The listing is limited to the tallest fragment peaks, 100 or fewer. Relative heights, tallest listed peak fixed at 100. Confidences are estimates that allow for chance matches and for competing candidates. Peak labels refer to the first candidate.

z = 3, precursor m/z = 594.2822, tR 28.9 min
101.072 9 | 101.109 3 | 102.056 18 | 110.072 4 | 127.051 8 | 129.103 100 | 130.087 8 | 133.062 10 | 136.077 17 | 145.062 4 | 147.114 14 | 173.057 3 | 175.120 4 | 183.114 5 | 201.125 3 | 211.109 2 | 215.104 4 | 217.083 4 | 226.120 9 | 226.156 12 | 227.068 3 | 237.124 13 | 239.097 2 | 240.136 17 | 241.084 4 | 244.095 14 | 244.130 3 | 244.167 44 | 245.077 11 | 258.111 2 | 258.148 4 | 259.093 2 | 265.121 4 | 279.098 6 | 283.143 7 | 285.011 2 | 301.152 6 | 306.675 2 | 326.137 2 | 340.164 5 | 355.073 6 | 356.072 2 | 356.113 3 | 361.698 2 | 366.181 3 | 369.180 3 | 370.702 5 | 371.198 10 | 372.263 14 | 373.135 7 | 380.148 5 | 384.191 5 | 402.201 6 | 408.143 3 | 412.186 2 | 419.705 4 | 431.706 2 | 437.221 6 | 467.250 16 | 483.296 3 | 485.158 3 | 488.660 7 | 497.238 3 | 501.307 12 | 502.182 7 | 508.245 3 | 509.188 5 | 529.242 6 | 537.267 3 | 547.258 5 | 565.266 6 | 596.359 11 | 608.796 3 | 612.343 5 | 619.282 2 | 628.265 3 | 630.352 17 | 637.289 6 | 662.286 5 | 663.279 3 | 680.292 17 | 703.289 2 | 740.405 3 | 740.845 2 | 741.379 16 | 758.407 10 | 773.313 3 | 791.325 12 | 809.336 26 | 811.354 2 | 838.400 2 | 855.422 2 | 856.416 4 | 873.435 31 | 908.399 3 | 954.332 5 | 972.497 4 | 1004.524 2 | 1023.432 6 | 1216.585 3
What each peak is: 147.11 y1, 244.17 y2, 372.26 y3, 501.31 y4, 630.35 y5, 758.41 y6, 873.44 y7, 437.22 y7 2+, 972.50 y8, 1216.59 y10, 608.80 y10 2+, 740.85 y12 2+, 173.06 b2, 301.15 b3, 402.20 b4, 565.27 b5, 680.29 b6, 809.34 b7, 908.40 b8, 1023.43 b9, 129.10 y1-H2O, 130.09 y1-NH3, 226.16 y2-H2O, 483.30 y4-H2O, 612.34 y5-H2O, 306.68 y5-H2O 2+, 740.41 y6-H2O, 741.38 y6-NH3, 370.70 y6-H2O 2+, 371.20 y6-NH3 2+, 855.42 y7-H2O, 856.42 y7-NH3, 283.14 b3-H2O, 384.19 b4-H2O, 547.26 b5-H2O, 662.29 b6-H2O, 791.33 b7-H2O, 145.06 a2, 537.27 a5, 215.10 int VD, 217.08 int DE-CO, 227.07 int DE-H2O, 237.12 int TY-CO, 240.14 int EK-H2O, 241.08 int EE-H2O, 244.10 int DQ, 244.13 int DK, 245.08 int DE, 258.11 int QE, 258.15 int EK, 259.09 int EE, 265.12 int TY, 279.10 int YD, 373.14 int DQE, 380.15 int TYD, 408.14 int YDE, 502.18 int DQEE, 508.25 int DKTY, 509.19 int TYDE, 101.07 imm. Q, 101.11 imm. K, 102.06 imm. E, 136.08 imm. Y
Proposed peptide: GDKTYDEVDQEEKPK 0.99
Chemical formula: C75H117N19O31
Theoretical neutral mass: 1779.8163 Da
Precursor mass error: +4.8 ppm
Matched intensity: 79%
Bonds covered: 13 of 14
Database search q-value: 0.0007
From protein: RRM domain-containing protein (CAALFM_C504470CA, Q5AK88)
Protein's organism: Candida albicans
Observed mass: 1779.825 Da
Specificity: one end was not made by the enzyme
Residues whose order the peaks leave open: G1-D2

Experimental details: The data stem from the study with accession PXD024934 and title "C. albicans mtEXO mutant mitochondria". The sample originates from Candida albicans. Sample details: material: isolated mitochondria; extract: FASP trypsin digest. The proteins had been digested by trypsin. Spectra were recorded on LTQ Orbitrap Elite using HCD fragmentation.